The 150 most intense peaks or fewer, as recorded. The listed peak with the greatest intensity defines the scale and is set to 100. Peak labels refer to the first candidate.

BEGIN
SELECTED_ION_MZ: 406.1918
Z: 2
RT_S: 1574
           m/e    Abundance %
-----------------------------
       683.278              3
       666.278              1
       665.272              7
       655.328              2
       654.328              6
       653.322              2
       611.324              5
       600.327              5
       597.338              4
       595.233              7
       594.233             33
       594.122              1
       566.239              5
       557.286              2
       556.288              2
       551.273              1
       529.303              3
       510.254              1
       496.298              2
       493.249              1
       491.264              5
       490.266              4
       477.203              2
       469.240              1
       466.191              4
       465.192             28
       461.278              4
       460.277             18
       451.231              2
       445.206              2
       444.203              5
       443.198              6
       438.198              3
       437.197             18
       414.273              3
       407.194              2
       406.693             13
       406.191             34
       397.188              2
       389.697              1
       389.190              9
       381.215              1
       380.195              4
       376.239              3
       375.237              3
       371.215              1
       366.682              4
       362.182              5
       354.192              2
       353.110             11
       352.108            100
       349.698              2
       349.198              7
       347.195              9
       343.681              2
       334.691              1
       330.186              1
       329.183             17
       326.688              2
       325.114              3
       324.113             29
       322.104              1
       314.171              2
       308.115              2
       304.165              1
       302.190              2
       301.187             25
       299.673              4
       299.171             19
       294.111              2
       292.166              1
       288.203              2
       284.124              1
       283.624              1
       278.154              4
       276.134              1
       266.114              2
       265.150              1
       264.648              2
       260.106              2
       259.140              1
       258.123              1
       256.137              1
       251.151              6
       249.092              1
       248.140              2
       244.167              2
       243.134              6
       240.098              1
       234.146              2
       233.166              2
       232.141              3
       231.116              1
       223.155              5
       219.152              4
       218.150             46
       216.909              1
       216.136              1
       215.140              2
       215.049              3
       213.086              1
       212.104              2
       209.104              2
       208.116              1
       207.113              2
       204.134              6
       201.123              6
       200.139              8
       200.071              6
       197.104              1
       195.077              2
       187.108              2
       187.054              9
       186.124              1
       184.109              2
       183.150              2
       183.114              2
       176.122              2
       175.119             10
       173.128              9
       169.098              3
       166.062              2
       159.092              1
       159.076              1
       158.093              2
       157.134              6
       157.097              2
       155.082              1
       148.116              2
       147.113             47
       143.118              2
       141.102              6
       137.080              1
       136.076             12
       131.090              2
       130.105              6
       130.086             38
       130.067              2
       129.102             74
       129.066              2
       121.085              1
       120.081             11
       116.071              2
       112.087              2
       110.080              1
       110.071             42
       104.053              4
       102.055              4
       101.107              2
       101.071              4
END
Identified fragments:
101.107,K immonium
102.055,E immonium
110.071,H immonium
129.102,y1-H2O
130.086,y1-NH3
130.105,y1-H2O 13C
131.090,y1-NH3 13C
147.113,y1
148.116,y1 13C
187.054,a2
200.139,y2-H2O
201.123,y2-NH3
209.104,internal AH
215.049,b2
215.140,internal IE-CO
218.150,y2
219.152,y2 13C
223.155,internal HI-CO
243.134,internal IE
251.151,internal HI
299.171,y5^2
299.673,y5^2 13C
314.171,internal IEA
324.113,a3
325.114,a3 13C
329.183,y3-H2O
330.186,y3-H2O 13C
334.691,y6^2
347.195,y3
352.108,b3
353.110,b3 13C
362.182,internal HIE-H2O
380.195,internal HIE
397.188,parent-H2O^2
406.191,parent^2
406.693,parent^2 13C
407.194,parent^2 13C2
437.197,a4
438.198,a4 13C
451.231,internal AHIE
460.277,y4
461.278,y4 13C
465.192,b4
466.191,b4 13C
566.239,a5
594.233,b5
595.233,b5 13C
597.338,y5
665.272,b6
666.278,b6 13C
ID: C(+39.99)AHIEAK
Estimated confidence: more likely than not

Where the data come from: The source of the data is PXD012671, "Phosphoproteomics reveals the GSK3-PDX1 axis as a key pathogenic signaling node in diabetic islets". Species listed for the study: Homo sapiens and Mus musculus. Sample details: material: pancreatic islets. Protease: trypsin. Note that the data were acquired on Q Exactive with HCD fragmentation.